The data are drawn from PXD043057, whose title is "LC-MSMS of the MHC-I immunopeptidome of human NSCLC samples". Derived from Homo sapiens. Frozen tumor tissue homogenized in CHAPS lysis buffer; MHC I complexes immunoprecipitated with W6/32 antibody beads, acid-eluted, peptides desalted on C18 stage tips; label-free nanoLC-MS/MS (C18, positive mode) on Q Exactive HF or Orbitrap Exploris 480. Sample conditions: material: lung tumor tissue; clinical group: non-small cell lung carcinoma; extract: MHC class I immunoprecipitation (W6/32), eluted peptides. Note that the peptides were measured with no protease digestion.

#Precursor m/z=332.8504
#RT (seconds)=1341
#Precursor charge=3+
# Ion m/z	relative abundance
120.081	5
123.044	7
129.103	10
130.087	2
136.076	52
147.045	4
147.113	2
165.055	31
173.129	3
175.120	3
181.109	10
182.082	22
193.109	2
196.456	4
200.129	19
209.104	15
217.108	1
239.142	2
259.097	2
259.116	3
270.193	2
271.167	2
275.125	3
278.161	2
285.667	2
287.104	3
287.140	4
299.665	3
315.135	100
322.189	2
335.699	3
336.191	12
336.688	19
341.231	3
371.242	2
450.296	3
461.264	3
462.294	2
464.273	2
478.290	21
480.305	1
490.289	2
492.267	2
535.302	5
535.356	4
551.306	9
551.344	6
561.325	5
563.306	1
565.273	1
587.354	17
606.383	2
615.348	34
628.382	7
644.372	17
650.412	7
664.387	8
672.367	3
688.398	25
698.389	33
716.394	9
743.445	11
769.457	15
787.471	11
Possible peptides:
#1 HAIRHTVY - 99%
Mods: none | Molecular formula: C45H69N15O11 | Explained intensity: 40% | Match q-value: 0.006 | Protein's organism: Homo sapiens | Observed mass: 995.529 Da | Stretches of unproven order: H1-A2
Interpreted peaks:
ion	m/z
y1 +Y	182.082
b2 +HA	209.104
b3 +I	322.189
b4 +R	478.290
b5 +H	615.348
b6 +T	716.394
b4-NH3	461.264
b5-NH3++	299.665
b6-H2O	698.389
a2	181.109
a4	450.296
a5	587.354
a6	688.398
internal AIR	341.231
immonium Y	136.076